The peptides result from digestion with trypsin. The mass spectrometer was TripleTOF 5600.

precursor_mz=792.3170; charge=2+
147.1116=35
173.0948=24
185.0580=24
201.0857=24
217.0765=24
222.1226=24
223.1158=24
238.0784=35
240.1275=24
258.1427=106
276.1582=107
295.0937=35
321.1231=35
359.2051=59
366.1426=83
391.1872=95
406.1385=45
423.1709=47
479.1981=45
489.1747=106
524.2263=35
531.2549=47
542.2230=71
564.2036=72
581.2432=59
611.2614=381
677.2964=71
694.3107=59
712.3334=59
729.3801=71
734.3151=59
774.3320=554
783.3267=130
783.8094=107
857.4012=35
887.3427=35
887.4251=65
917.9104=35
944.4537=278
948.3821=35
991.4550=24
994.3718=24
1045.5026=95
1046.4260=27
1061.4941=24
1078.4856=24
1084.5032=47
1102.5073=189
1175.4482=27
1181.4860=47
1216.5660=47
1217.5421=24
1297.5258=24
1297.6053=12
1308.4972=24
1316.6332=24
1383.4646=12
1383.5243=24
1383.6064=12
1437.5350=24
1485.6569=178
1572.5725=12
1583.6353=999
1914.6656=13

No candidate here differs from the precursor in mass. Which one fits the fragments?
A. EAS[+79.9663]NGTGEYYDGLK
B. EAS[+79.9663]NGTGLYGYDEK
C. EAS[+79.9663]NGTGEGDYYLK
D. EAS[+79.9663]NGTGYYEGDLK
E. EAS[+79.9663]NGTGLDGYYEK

Candidate B: EAS[+79.9663]NGTGLYGYDEK.

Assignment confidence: 0.99
Ions assigned: 1583.6353 -> precursor, 774.3320 -> y(6), 611.2614 -> y(5), 944.4537 -> y(8), 1102.5073 -> y(10), 783.3267 -> precursor-H2O²⁺, 276.1582 -> y(2), 783.8094 -> precursor-NH3²⁺, 258.1427 -> y(2)-H2O, 391.1872 -> y(3), 1045.5026 -> y(9), 542.2230 -> b(6)-H3PO4, 887.4251 -> y(7), 712.3334 -> b(8)-H3PO4, 1084.5032 -> y(10)-H2O, 1216.5660 -> y(11), 147.1116 -> y(1), 1175.4482 -> b(11)-H2O, 173.0948 -> a(2), 201.0857 -> b(2), 1308.4972 -> b(12), 1383.5243 -> y(12), 1437.5350 -> b(13)